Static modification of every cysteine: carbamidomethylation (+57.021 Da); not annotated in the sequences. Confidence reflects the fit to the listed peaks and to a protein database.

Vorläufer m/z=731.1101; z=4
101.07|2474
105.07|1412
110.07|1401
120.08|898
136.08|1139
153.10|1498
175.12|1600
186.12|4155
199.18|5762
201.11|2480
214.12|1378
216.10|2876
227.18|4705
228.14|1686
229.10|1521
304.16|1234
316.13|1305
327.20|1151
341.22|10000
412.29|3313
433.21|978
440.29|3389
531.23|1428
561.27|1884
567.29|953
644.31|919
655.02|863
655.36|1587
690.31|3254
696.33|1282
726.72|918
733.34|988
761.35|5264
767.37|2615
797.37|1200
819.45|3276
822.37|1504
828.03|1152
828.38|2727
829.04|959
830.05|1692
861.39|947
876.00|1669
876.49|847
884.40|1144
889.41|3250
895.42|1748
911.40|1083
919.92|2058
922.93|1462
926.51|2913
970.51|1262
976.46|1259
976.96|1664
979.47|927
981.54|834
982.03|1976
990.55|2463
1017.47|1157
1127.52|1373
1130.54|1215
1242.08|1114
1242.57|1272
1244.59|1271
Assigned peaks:
101.07  Imm-Q
110.07  Imm-H
175.12  y1
186.12  NV-CO internal
199.18  a2
201.11  PM-CO internal
214.12  NV internal
216.10  SQ internal
227.18  b2
228.14  LN internal
229.10  PM internal
304.16  y2
316.13  PMS internal
327.20  LNV internal
341.22  b3
412.29  a4
433.21  y3
440.29  b4
531.23  PMSSQ internal
561.27  y4
644.31  PMSSQL internal
690.31  y5
761.35  y6
884.40  y14^2
889.41  y7
911.40  y15-NH3^2
919.92  y15^2
970.51  b9
976.46  y16^2
976.96  y16^2 iso1
1017.47  y8
1127.52  y19^2
Best match: ILNVPMSSQLAANHWNQQQAEQEER
Certainty: 0.99
Chemical formula: C123H193N39O42S | Precursor mass error: +7.8 ppm | Matched intensity: 62% | Protein match: Regulator of nonsense transcripts 2 (UPF2, Q9HAU5) | Taxon: Homo sapiens | Observed mass: 2920.411 Da | Order not shown by the fragments: P5-M6, S7-Q9, A12-Q17

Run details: The sample derives from Homo sapiens. The sample: extract: whole proteome; method: triplex SILAC (light/medium/heavy), basic reversed-phase fractionation, Q Exactive; silac mix: light DMSO, medium lenalidomide 1 uM, heavy lenalidomide 10 uM; fraction: 18. Enzyme: trypsin. Fragmented using HCD.